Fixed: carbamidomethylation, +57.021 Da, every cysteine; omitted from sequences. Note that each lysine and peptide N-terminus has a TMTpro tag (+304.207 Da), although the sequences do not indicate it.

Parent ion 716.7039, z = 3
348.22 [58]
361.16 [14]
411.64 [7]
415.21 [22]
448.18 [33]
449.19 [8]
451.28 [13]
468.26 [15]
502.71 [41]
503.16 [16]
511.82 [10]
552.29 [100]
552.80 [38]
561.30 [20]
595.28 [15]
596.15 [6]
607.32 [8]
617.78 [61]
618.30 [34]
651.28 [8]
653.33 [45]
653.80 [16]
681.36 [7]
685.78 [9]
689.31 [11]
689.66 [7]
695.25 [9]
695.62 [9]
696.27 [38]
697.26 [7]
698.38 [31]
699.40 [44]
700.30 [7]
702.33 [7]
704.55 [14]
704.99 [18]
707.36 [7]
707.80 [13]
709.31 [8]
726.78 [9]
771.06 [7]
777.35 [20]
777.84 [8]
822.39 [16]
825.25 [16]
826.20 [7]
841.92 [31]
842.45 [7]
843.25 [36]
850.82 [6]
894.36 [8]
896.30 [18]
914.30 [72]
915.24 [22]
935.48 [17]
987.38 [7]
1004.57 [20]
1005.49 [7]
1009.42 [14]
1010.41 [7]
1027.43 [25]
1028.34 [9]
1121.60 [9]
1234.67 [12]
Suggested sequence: FAADIISVLAM[Oxidation]TM[Oxidation]SGER (high)
PTMs: oxidation on M11 and oxidation on M13; Chemical formula: C86[13C]7H155N21[15N]2O30S2; Monoisotopic mass: 2147.0927 Da; Mass error: -1.3 ppm; Matched intensity: 62%; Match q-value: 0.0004; Protein: 26S proteasome non-ATPase regulatory subunit 2 (PSMD2, Q13200); Protein's organism: Homo sapiens; Measured neutral mass: 2147.090 Da; Residues whose order the peaks leave open: F1-D4, S7-V8, G15-E16
Matched peaks:
y3	361.16
b5++	411.64
y4	448.18
y4 iso1	449.19
b6++	468.26
b8-H2O++	552.29
b8++	561.30
y5	595.28
y5 iso1	596.15
y11++	607.32
b9++	617.78
b10++	653.33
a4	681.36
y6	696.27
y6 iso1	697.26
b4	709.31
b11++	726.78
b12++	777.35
b5	822.39
y7-H2O	825.25
b13-H2O++	841.92
y7	843.25
b13++	850.82
b14++	894.36
y8-H2O	896.30
y8	914.30
y8 iso1	915.24
b6	935.48
b16++	987.38
b7-H2O	1004.57
b7-H2O iso1	1005.49
y9-H2O	1009.42
y9	1027.43
y9 iso1	1028.34
b8	1121.60
b9	1234.67

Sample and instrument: The sample was sourced from Homo sapiens. Experimental condition: strain: Ramos; material: cells; extract: streptavidin enrichment of probe-labelled proteins (protein-directed ABPP); method: TMT multiplex, MS3, Orbitrap; multiplexed conditions: DMSO or competitors FWG-1A, FWG-1B, FWG-2A, FWG-2B (50 µM, 3 h) followed by alkyne probes FWG-3A, FWG-3B, FWG-4A, FWG-4B (10 µM, 1 h); fraction: 10. Proteolysis was carried out with trypsin. Method used for fragmentation: CID. Fragment tolerance: 0.5 m/z.